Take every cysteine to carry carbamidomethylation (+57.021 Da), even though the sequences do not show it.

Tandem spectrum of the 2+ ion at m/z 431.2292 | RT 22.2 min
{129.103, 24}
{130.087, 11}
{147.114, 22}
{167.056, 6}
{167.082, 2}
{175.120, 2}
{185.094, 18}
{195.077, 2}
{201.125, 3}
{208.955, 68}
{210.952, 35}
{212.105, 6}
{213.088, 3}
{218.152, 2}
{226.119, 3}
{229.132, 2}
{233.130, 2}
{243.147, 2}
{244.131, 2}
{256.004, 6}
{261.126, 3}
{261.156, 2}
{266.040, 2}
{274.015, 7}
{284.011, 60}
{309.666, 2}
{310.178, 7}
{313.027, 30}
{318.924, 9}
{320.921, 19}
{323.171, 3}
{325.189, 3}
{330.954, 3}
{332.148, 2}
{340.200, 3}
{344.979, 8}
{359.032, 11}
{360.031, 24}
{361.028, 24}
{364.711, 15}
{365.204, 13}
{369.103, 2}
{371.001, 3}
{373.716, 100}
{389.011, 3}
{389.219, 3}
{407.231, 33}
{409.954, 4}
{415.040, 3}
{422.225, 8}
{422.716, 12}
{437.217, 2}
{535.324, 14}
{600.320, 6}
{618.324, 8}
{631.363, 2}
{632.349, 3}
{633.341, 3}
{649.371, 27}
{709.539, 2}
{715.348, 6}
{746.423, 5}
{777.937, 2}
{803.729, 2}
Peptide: DPNKPYK
Confidence in the match: 0.99
Molecular formula: C39H60N10O12 | Bond coverage: 6 of 6 | Protein match: Chondroitin sulfate glucuronyltransferase (CHPF2, Q9P2E5) | Residues: 78-84 | Organism: Homo sapiens | Precursor neutral mass: 860.444 Da | Stretches of unproven order: none
Assignments:
* 129.103 = y_1-H2O
* 130.087 = y_1-NH3
* 147.114 = y_1
* 185.094 = a_2
* 195.077 = b_2-H2O
* 213.088 = b_2
* 310.178 = y_2
* 325.189 = y_5++
* 340.200 = internal PNK
* 365.204 = y_6-NH3++
* 373.716 = y_6++
* 389.219 = y_3-H2O
* 407.231 = y_3
* 422.225 = parent-H2O++
* 422.716 = parent-NH3++
* 437.217 = b_4-H2O
* 535.324 = y_4
* 600.320 = internal PNKPY
* 632.349 = y_5-NH3
* 649.371 = y_5
* 715.348 = b_6
* 746.423 = y_6

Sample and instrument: organism=Homo sapiens. Digestion was done with trypsin. Fragmentation was done with HCD.